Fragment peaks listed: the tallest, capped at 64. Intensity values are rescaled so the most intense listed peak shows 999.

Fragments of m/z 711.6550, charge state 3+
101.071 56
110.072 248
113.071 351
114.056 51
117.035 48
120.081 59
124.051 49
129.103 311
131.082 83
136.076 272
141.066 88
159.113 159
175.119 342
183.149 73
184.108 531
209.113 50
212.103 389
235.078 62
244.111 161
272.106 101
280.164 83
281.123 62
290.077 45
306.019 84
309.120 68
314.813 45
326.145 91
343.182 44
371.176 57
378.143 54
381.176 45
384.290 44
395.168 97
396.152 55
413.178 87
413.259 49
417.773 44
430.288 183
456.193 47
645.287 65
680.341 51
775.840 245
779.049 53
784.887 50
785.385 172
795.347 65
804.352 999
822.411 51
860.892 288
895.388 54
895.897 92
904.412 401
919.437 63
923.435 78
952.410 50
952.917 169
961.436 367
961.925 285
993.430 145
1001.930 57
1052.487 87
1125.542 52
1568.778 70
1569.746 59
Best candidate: (+26)-NANSLGGGFHC(cam)WTC(cam)DVRR
How sure: 0.75
Precursor neutral mass: 2131.943 Da
Interpreted peaks:
H immonium 110.072
a1 113.071
F immonium 120.081
b1 141.066
y1 175.119
a2 184.108
b2 212.103
b3-NH3 309.120
b3 326.145
b4-H2O 395.168
b4-NH3 396.152
b4 413.178
y3-NH3 413.259
y3 430.288
y9^2 645.287
y12^2 775.840
y13-H2O^2 795.347
y13^2 804.352
y14^2 860.892
y15-NH3^2 895.897
y15^2 904.412
y16-NH3^2 952.917
y16^2 961.436

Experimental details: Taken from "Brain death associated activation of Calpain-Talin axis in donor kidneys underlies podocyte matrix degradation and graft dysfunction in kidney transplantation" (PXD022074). The sample is from Homo sapiens. Experimental condition: run type: fraction series; material: kidney cortex biopsy, pooled; fraction: gel slice 15. Proteolysis: trypsin. The spectra were recorded on Q Exactive HF.